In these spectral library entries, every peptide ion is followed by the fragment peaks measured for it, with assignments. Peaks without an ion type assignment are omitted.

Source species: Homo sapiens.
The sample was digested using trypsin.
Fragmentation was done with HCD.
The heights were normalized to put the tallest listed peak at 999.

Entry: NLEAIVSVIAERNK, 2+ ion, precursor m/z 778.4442
[102.055]=81 "immonium E";[129.102]=54 "y1-H2O";[147.112]=75 "y1";[200.140]=732 "a2";[201.087]=51 "int. EA";
[228.134]=727 "b2";[243.133]=54 "int. LE";[261.156]=33 "y2";[314.170]=106 "int. LEA";[340.152]=57 "b3-NH3";
[357.177]=584 "b3";[410.201]=51 "b4-H2O";[411.190]=93 "b4-NH3";[417.256]=40 "y3";[428.214]=823 "b4";
[524.275]=53 "b5-NH3";[541.296]=274 "b5";[564.844]=67 "y10(2+)";[617.337]=162 "y5";[664.881]=187 "y12(2+)";
[730.421]=263 "y6";[769.929]=112 "p-NH3(2+)";[808.464]=47 "b8-H2O";[829.492]=248 "y7";[916.521]=859 "y8";
[1015.590]=999 "y9";[1128.674]=321 "y10";[1199.709]=486 "y11";[1328.753]=356 "y12"
P(correct): 99%

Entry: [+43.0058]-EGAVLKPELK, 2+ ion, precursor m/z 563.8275
[129.102]=397 "y1-H2O";[130.086]=139 "y1-NH3";[145.061]=207 "a1";[147.113]=299 "y1";[173.056]=288 "b1";
[199.109]=41 "int. PE-CO";[227.103]=142 "int. PE";[228.134]=190 "int. GAV";[230.077]=736 "b2";[242.187]=190 "y2-H2O";
[260.197]=353 "y2";[273.120]=98 "a3";[301.115]=612 "b3";[340.187]=150 "int. PEL";[341.219]=62 "int. GAVL";
[355.197]=80 "int. KPE";[364.240]=38 "y6(2+)";[371.229]=37 "y3-H2O";[389.240]=37 "y3";[400.183]=186 "b4";
[413.773]=47 "y7(2+)";[468.282]=168 "y4-H2O";[477.802]=89 "y9(2+)";[486.292]=999 "y4";[596.378]=55 "y5-H2O";
[614.388]=308 "y5";[727.472]=380 "y6";[826.541]=237 "y7";[897.578]=39 "y8";[954.598]=160 "y9"
P(correct): 99%